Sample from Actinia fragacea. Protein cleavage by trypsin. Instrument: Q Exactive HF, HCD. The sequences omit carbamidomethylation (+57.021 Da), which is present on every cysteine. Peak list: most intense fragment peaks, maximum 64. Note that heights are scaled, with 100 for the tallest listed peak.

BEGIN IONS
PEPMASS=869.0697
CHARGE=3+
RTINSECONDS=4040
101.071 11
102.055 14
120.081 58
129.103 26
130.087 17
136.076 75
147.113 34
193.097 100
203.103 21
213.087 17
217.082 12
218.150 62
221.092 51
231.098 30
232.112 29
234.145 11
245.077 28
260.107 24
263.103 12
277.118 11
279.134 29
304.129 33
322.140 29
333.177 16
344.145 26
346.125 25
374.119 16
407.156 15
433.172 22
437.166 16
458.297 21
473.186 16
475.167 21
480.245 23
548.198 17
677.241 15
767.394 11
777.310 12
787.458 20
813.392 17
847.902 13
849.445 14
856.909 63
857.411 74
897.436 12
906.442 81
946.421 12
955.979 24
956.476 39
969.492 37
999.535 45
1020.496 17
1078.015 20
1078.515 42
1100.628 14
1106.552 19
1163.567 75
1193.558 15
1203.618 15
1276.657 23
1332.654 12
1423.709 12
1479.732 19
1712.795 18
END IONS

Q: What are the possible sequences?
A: {"GYTEDEVVSSDFIGHTTSSIFDAK": "firm"}

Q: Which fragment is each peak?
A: [(193.097, "a2"), (906.442, "y17 2+"), (1163.567, "y11"), (136.076, "Y immonium"), (857.411, "y16 2+ isotope"), (856.909, "y16 2+"), (218.150, "y2"), (120.081, "F immonium"), (221.092, "b2"), (1078.515, "y20 2+ isotope"), (956.476, "y18 2+ isotope"), (969.492, "y9"), (147.113, "y1"), (304.129, "b3-H2O"), (231.098, "int TE"), (322.140, "b3"), (232.112, "y4-NH3 2+"), (245.077, "int ED"), (129.103, "y1-H2O"), (344.145, "int DEV"), (346.125, "int TED"), (955.979, "y18 2+"), (480.245, "y4"), (1276.657, "y12"), (433.172, "b4-H2O"), (475.167, "int TEDE"), (203.103, "int TT"), (1078.015, "y20 2+"), (1106.552, "y10"), (1712.795, "y16"), (548.198, "b5-H2O"), (213.087, "int TE-H2O"), (1020.496, "y19 2+"), (130.087, "y1-NH3"), (813.392, "y15 2+"), (473.186, "int EDEV"), (333.177, "y3"), (437.166, "int SSDF"), (374.119, "int EDE"), (677.241, "b6-H2O"), (102.055, "E immonium"), (847.902, "y16-H2O 2+"), (263.103, "int DF"), (1423.709, "y13"), (897.436, "y17-H2O 2+"), (217.082, "int ED-CO"), (767.394, "y7")]

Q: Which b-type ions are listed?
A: b2 and b3.